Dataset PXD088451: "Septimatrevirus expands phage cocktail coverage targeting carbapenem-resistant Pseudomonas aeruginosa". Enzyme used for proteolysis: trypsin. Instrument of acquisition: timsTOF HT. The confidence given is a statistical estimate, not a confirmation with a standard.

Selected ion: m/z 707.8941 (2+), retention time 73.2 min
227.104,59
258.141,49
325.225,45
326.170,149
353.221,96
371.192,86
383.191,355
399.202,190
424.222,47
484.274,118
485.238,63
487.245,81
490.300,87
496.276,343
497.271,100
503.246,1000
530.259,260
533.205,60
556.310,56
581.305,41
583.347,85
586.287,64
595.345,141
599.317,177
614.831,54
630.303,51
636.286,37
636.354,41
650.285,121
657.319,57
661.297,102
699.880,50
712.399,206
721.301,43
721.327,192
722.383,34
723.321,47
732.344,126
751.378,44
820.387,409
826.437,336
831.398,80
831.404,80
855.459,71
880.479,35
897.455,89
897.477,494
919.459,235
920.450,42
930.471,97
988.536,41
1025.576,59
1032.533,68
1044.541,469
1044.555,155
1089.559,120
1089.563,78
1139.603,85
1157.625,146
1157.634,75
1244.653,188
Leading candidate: GLSLFANLTVHDK - high, 99%
Modifications: none
Monoisotopic mass: 1413.7616 Da
Mass error: +8.5 ppm
Bond coverage: 8 of 12
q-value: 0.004
Measured neutral mass: 1413.774 Da
Residues whose order the peaks leave open: G1-L2, T9-V10, H11-K13
Annotation: 399.202 -> y3, 599.317 -> y5, 712.399 -> y6, 826.437 -> y7, 897.477 -> y8, 1044.541 -> y9, 1157.634 -> y10, 1244.653 -> y11, 258.141 -> b3, 581.305 -> y5-H2O, 1139.603 -> y10-H2O, 353.221 -> b4-H2O